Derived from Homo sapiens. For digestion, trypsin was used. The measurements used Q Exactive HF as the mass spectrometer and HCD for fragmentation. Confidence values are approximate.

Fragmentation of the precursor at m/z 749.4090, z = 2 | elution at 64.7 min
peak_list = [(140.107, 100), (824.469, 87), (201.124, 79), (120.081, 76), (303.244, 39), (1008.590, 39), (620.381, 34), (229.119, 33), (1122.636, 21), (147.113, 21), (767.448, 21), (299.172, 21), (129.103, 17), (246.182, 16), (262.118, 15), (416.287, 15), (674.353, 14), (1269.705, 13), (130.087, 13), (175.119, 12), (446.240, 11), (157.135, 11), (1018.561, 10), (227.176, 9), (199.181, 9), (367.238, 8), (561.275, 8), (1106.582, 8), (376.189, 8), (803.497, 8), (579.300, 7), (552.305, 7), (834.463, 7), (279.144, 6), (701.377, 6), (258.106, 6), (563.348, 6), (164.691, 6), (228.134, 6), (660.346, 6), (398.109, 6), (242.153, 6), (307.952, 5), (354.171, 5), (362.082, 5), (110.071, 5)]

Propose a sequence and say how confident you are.
1. DIFNK(prop)GFGFGLVK: 90%

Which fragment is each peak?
{"imm(F)": 120.081, "y1-18": 129.103, "y1-17": 130.087, "y1": 147.113, "a2": 201.124, "b2": 229.119, "internal K(prop)G": 242.153, "y2": 246.182, "internal FN": 262.118, "internal NK(prop)": 299.172, "b3": 376.189, "y4": 416.287, "internal FNK(prop)": 446.240, "b10-18(2+)": 561.275, "y6": 620.381, "b5": 674.353, "y7": 767.448, "y8": 824.469, "y9": 1008.590, "y10": 1122.636, "y11": 1269.705}

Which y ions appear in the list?
y1, y2, y4, y6, y7, y8, y9, y10 and y11.

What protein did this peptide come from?
Non-selective voltage-gated ion channel VDAC2 (VDAC2, P45880), residues 27 to 39.

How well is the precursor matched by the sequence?
Calc. m/z 749.4087, error +0.5 ppm.

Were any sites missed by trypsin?
Zero.